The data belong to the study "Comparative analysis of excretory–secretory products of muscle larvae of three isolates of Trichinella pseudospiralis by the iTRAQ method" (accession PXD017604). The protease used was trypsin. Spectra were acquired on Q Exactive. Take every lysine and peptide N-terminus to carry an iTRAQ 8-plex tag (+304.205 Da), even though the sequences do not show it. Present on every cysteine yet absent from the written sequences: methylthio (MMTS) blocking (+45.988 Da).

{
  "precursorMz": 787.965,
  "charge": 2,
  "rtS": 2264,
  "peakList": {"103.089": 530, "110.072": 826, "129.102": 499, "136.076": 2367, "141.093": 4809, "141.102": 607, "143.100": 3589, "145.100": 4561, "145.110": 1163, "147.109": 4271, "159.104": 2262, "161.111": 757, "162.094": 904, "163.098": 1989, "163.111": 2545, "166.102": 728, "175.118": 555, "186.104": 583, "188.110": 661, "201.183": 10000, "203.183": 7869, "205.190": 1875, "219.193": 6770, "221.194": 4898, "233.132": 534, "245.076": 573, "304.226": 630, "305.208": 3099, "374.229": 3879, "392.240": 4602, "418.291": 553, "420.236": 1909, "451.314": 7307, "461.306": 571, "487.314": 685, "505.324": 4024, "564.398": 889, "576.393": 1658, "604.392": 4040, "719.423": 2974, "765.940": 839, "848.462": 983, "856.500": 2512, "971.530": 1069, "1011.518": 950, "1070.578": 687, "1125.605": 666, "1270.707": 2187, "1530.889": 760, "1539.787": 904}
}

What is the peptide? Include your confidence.
1. SLVN[Deamidated]EYLK, 99%

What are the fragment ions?
451.314 is y1; 392.240 is b1; 604.392 is b3; 505.324 is b2; 305.208 is cleaved tag; 719.423 is b4; 856.500 is y4; 136.076 is immonium Y; 420.236 is y4-NH3^2; 576.393 is a3; 971.530 is y5; 848.462 is b5; 1011.518 is b6; 564.398 is y2; 487.314 is b2-H2O